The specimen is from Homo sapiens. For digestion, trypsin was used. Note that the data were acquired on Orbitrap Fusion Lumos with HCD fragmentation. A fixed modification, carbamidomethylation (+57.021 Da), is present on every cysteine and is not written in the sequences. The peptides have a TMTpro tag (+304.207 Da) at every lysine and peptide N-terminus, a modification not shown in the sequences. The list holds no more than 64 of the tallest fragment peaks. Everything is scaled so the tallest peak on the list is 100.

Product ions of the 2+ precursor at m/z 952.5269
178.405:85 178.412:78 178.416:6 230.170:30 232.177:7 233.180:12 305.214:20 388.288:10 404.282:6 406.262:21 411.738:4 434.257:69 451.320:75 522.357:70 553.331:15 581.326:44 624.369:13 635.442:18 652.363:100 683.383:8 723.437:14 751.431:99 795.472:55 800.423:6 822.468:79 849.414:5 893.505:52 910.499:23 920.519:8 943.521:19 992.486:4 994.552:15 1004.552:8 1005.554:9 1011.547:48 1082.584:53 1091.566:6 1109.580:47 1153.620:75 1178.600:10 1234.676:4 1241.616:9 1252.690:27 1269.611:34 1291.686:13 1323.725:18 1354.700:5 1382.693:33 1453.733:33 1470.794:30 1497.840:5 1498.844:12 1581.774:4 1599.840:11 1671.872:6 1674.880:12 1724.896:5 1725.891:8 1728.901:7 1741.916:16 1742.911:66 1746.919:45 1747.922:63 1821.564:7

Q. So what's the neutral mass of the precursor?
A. In daltons, 1903.039, from (m/z − 1.00728) × 2.

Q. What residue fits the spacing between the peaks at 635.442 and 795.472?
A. The gap is 160.030, which matches cysteine (C) with carbamidomethylation, residue mass 160.031.

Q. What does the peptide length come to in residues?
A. Residues: 12.

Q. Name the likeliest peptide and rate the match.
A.
  EFAVAATDCIAK (confidence 99%)

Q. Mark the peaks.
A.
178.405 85 n/a
178.412 78 n/a
178.416 6 n/a
230.170 30 n/a
232.177 7 n/a
233.180 12 n/a
305.214 20 intact tag
388.288 10 n/a
404.282 6 n/a
406.262 21 a1
411.738 4 n/a
434.257 69 b1
451.320 75 y1
522.357 70 y2
553.331 15 a2
581.326 44 b2
624.369 13 a3
635.442 18 y3
652.363 100 b3
683.383 8 n/a
723.437 14 a4
751.431 99 b4
795.472 55 y4
800.423 6 n/a
822.468 79 b5
849.414 5 n/a
893.505 52 b6
910.499 23 y5
920.519 8 n/a
943.521 19 parent-H2O++
992.486 4 n/a
994.552 15 b7
1004.552 8 n/a
1005.554 9 n/a
1011.547 48 y6
1082.584 53 y7
1091.566 6 b8-H2O
1109.580 47 b8
1153.620 75 y8
1178.600 10 n/a
1234.676 4 y9-H2O
1241.616 9 a9
1252.690 27 y9
1269.611 34 b9
1291.686 13 n/a
1323.725 18 y10
1354.700 5 a10
1382.693 33 b10
1453.733 33 b11
1470.794 30 y11
1497.840 5 n/a
1498.844 12 n/a
1581.774 4 n/a
1599.840 11 n/a
1671.872 6 n/a
1674.880 12 n/a
1724.896 5 n/a
1725.891 8 n/a
1728.901 7 n/a
1741.916 16 n/a
1742.911 66 n/a
1746.919 45 n/a
1747.922 63 n/a
1821.564 7 n/a

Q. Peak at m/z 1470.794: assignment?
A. What appears at m/z 1470.794 is y11, namely the last 11 residues (FAVAATDCIAK), charge 1+.

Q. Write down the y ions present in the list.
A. y1, y2, y3, y4, y5, y6, y7, y8, y9, y10 and y11.

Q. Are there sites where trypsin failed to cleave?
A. Count: 0.